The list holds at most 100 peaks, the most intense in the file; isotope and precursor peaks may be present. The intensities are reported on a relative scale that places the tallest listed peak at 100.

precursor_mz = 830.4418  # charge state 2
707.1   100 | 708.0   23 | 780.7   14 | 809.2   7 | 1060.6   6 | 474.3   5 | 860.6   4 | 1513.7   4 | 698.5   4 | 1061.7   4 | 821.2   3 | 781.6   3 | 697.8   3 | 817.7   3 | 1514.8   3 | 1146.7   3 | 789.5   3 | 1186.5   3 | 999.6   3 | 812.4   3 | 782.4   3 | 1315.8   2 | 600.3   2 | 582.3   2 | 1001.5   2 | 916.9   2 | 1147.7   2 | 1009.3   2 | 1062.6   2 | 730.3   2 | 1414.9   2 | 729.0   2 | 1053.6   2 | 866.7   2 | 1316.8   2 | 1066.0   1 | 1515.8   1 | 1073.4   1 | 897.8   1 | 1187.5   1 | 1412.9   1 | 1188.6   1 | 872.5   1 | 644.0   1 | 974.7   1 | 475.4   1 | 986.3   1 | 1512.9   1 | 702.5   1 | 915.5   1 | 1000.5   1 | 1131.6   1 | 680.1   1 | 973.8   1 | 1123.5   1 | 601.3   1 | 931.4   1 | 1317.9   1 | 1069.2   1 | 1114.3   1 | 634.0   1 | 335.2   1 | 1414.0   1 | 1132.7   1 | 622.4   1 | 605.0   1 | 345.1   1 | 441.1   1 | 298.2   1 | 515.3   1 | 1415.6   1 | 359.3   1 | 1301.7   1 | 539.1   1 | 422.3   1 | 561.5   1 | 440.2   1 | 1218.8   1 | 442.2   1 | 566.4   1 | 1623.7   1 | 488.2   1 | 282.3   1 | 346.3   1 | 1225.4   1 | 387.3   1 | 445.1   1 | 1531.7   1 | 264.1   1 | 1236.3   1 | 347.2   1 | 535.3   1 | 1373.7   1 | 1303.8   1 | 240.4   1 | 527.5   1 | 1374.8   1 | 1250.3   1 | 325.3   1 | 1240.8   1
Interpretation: (+43.01)-GFPPSASLC(+57.02)LLDLVK (high, 85%)
Modifications: carbamylation on the N-terminus and carbamidomethylation on C9; Elemental formula: C75H122N18O22S; Calculated mass: 1658.8702 Da; Mass error: -0.7 ppm; Bond coverage: 7 of 14; Protein: DNA-dependent protein kinase catalytic subunit (PRKDC, P78527); Protein positions: 1156-1170; Species: Homo sapiens; Observed mass: 1658.869 Da; Order not shown by the fragments: P4-A6, S7-L8, C9-L11, D12-V14
Peak identities:
| m/z | ion |
|---|---|
| 474.3 | y4 |
| 475.4 | y4 isotope |
| 582.3 | b6-H2O |
| 600.3 | b6 |
| 601.3 | b6 isotope |
| 707.1 | y13++ |
| 780.7 | y14++ |
| 860.6 | y7 |
| 1060.6 | y9 |
| 1061.7 | y9 isotope |
| 1186.5 | b11 |
| 1187.5 | b11 isotope |
| 1315.8 | y12 |
| 1316.8 | y12 isotope |
| 1513.7 | b14 |
| 1514.8 | b14 isotope |

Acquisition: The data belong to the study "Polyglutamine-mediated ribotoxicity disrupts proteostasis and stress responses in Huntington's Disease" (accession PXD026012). Organisms in this study: Homo sapiens and Mus musculus. The study asks how polyglutamine-expanded huntingtin disrupts translation, leading to ribosome pausing, collisions and eIF5A depletion in Huntington's disease models. Proteomics was done on isolated polysomes, including RNase-digested polysomes, and on detergent-resistant aggregate fractions from HD mouse brain and cultured cells. Polysome or detergent-resistant aggregate proteins precipitated with methanol-chloroform, reduced, alkylated and trypsin digested in urea. Peptides were separated by nanoLC on a C18 EASY-Spray column and analysed by data-dependent MS/MS on a Q Exactive Plus or Orbitrap Elite. Proteolysis was carried out with trypsin. Fragment m/z values are accurate only to about 0.5.